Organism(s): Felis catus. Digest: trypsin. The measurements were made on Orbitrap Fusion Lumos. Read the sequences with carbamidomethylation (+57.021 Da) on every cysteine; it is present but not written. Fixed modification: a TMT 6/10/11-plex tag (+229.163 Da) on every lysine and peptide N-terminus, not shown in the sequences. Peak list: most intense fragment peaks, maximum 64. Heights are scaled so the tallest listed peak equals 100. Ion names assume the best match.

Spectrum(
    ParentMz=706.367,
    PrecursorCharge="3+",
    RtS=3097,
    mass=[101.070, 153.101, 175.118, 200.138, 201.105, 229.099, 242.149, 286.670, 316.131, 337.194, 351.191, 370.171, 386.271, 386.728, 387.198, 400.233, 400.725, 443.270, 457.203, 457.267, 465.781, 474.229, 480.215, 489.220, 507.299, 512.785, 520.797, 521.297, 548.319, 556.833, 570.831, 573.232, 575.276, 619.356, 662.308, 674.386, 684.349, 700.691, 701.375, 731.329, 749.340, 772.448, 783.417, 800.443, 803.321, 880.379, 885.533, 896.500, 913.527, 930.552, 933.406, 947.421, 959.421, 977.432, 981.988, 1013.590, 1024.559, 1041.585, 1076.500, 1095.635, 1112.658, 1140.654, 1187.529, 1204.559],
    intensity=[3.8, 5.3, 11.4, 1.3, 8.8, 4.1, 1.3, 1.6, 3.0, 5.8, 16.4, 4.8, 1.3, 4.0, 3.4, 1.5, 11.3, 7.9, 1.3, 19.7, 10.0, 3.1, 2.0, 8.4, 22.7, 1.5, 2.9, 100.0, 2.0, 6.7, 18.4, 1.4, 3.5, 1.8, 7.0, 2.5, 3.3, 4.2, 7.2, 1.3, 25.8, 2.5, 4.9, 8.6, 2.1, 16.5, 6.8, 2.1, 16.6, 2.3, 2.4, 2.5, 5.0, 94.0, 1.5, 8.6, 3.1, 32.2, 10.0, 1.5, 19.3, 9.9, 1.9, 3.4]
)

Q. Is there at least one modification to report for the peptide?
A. No, none.

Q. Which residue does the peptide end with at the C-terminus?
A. R (arginine).

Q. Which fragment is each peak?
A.
175.118  y1+
387.198  y3+
474.229  y4+
575.276  y5+
662.308  y6+
749.340  y7+
880.379  y8+
977.432  y9+
489.220  y9++
1076.500  y10+
1204.559  y11+
386.271  b1+
286.670  b3++
701.375  b4+
351.191  b4++
800.443  b5+
400.725  b5++
913.527  b6+
457.267  b6++
1041.585  b7+
521.297  b7++
1140.654  b8+
570.831  b8++
619.356  b9++
370.171  y3-NH3+
457.203  y4-NH3+
731.329  y7-H2O+
959.421  y9-H2O+
480.215  y9-H2O++
1187.529  y11-NH3+
684.349  b4-NH3+
783.417  b5-NH3+
896.500  b6-NH3+
1024.559  b7-NH3+
512.785  b7-NH3++
772.448  a5+
885.533  a6+
1013.590  a7+
1112.658  a8+
700.691  p-NH3+++
201.105  int PM-CO
229.099  int PM
242.149  int LQ
316.131  int PMS
101.070  Imm-Q

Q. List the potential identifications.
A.
1. RGEEVLQVPMSSTSPDR 0.99

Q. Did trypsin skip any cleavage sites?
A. After R1; 1 in total.

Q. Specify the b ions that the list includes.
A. b1, b3, b4, b5, b6, b7, b8 and b9.

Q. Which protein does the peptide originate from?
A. Ig-like domain-containing protein (A1BG, A0ABI8APP3), residues 249 to 265.

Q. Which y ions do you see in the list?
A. y1, y3, y4, y5, y6, y7, y8, y9, y10 and y11.